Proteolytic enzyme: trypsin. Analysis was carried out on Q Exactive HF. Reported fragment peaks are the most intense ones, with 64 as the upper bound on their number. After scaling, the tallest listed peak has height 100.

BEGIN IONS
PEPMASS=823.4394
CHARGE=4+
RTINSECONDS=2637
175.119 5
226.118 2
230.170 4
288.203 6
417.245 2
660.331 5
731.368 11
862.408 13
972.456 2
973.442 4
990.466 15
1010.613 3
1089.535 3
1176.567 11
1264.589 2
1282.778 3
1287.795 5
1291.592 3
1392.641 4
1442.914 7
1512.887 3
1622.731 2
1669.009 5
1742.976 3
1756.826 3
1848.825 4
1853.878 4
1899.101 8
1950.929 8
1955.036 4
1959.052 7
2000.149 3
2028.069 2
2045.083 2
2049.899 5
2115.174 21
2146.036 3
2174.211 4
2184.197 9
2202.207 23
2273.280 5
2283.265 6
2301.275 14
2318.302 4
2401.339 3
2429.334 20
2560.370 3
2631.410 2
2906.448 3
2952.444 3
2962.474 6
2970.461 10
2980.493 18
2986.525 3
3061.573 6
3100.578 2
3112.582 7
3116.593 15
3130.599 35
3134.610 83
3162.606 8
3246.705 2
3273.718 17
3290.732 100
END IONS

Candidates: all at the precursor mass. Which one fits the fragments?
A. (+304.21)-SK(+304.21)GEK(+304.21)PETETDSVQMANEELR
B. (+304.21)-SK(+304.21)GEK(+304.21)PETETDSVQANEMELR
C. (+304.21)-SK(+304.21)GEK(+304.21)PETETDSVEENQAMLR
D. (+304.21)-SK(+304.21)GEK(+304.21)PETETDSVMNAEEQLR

A ((+304.21)-SK(+304.21)GEK(+304.21)PETETDSVQMANEELR).

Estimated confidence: almost certain
What each peak is: 175.119 y1 | 288.203 y2 | 417.245 y3 | 660.331 y5 | 731.368 y6 | 862.408 y7 | 990.466 y8 | 1089.535 y9 | 1176.567 y10 | 1291.592 y11 | 1392.641 y12 | 1622.731 y14 | 1848.825 y16 | 1010.613 b4 | 1442.914 b5 | 1669.009 b7 | 1899.101 b9 | 2000.149 b10 | 2115.174 b11 | 2202.207 b12 | 2301.275 b13 | 2429.334 b14 | 2560.370 b15 | 2631.410 b16 | 972.456 y8-H2O | 973.442 y8-NH3 | 2184.197 b12-H2O | 2283.265 b13-H2O | 2986.525 b19-NH3 | 2174.211 a12 | 2273.280 a13 | 2401.339 a14 | 3290.732 precursor